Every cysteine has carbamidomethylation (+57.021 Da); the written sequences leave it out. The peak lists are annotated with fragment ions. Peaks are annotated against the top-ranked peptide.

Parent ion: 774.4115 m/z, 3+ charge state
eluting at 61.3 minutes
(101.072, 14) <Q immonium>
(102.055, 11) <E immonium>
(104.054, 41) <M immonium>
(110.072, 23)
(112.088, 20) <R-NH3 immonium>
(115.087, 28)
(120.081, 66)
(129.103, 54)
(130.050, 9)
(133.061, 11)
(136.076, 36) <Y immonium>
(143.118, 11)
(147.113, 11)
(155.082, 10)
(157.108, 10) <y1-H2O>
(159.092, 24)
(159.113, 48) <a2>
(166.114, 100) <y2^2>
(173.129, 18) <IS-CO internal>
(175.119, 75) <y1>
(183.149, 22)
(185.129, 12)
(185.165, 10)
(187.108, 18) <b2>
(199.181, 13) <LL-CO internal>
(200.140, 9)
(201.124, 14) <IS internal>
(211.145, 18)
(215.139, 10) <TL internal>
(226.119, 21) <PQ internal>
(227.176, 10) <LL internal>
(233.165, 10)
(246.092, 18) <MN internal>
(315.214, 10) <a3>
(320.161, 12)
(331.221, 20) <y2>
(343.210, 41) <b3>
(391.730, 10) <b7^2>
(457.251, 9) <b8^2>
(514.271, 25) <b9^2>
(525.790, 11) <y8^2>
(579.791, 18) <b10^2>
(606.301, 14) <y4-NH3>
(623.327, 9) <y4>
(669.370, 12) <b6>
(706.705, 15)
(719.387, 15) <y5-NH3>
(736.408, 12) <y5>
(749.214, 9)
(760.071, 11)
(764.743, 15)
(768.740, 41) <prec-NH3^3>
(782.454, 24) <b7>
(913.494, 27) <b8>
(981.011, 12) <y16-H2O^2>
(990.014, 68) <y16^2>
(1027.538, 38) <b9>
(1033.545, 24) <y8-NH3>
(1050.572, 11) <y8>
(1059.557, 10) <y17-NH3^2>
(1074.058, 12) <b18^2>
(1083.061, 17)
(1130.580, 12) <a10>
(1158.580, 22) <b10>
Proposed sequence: SVRPQTLMNMISNLLYERR
Reliability: very strong, 99%
Molecular formula: C99H169N31O29S2; Theoretical neutral mass: 2320.2144 Da; Mass error: -0.7 ppm; Intensity explained: 71%; Bond coverage: 12 of 18; Residues the ladder does not order: S1-V2, P4-T6, S12-L14, Y16-E17

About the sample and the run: Sample origin: Macrostomum lignano. For digestion, trypsin was used. Note that the data were acquired on Q Exactive with HCD fragmentation.